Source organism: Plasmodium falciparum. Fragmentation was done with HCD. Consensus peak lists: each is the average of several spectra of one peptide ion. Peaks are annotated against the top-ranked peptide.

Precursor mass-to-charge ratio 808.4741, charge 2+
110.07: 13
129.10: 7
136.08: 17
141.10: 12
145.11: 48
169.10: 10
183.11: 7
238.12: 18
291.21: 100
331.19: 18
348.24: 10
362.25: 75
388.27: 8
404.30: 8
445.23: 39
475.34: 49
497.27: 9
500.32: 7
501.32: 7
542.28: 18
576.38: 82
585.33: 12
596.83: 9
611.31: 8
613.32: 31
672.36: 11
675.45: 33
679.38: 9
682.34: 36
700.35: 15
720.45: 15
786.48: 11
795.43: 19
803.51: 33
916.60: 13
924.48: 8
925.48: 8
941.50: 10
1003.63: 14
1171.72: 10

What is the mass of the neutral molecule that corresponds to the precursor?
(m/z − 1.00728) × 2 = 1614.934 Da.

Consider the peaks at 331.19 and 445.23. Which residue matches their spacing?
The two peaks differ by 114.04; this matches asparagine (N), residue mass 114.04.

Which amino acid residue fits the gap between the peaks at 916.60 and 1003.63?
The gap is 87.03, which matches serine (S), residue mass 87.03.

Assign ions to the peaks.
141.10,int. PA-CO
145.11,cleaved tag
169.10,int. PA
291.21,y1
331.19,b1
362.25,y2
445.23,b2
475.34,y3
497.27,int. PASIQ
542.28,b3
576.38,y4
585.33,a4
613.32,b4
672.36,a5
675.45,y5
682.34,b5-H2O
700.35,b5
786.48,y6-NH3
795.43,b6-H2O
803.51,y6
916.60,y7
924.48,b7-NH3
925.48,b7-NH3+i
941.50,b7
1003.63,y8
1171.72,y10

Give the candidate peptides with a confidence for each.
1. (+144.10)-WNPASIQVTLAK(+144.10)	very high, 99%

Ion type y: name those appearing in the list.
y1, y2, y3, y4, y5, y6, y7, y8 and y10.

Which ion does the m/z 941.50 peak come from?
The peak at m/z 941.50 is assigned to b7, which represents the first 7 residues (WNPASIQ), charge 1+.

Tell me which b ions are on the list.
b1, b2, b3, b4, b5 and b7.